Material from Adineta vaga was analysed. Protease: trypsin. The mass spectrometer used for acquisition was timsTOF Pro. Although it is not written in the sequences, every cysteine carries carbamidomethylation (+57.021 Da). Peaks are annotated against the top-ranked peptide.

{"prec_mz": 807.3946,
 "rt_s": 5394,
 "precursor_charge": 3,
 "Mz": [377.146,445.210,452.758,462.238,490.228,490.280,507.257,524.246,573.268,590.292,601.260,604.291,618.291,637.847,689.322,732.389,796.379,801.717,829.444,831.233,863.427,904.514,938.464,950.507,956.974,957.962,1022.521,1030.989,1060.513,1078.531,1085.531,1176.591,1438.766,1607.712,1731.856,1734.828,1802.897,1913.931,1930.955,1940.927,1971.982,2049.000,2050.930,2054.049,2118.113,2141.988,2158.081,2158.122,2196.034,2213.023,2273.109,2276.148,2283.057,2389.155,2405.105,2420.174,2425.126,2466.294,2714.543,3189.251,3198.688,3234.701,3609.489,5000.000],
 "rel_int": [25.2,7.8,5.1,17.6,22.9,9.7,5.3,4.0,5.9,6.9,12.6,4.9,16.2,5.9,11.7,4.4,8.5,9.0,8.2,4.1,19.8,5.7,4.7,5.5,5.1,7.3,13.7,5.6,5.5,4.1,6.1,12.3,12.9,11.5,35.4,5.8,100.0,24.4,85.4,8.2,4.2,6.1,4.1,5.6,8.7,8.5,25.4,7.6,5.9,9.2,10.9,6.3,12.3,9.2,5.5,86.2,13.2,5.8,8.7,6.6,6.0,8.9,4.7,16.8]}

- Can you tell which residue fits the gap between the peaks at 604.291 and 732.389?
  Subtraction gives 128.098, which matches the residue mass of lysine (K) (128.095).

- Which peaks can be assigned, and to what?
  604.291 → y5
732.389 → y6 +K
863.427 → y7 +M
1176.591 → y10 +VDV
1731.856 → y15
1802.897 → y16 +A
1930.955 → y17 +Q
1022.521 → y18²⁺ +L
2158.081 → y19 +N
2273.109 → y20 +D
377.146 → b3 +FDN
490.228 → b4 +L
618.291 → b5 +Q
689.322 → b6 +A
956.974 → y17-H2O²⁺
601.260 → b5-NH3
462.238 → a4
590.292 → a5
801.717 → parent-NH3³⁺
2420.174 → parent
445.210 → VDVM internal

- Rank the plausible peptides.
  - FDNLQADVNQVVDVMKDNLDK | 99%

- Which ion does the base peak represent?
  m/z 1802.897 represents y16, namely the last 16 residues (ADVNQVVDVMKDNLDK), charge 1+.

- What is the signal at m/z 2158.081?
  The ion observed at m/z 2158.081 is y19. It represents the last 19 residues (NLQADVNQVVDVMKDNLDK), charge 1+.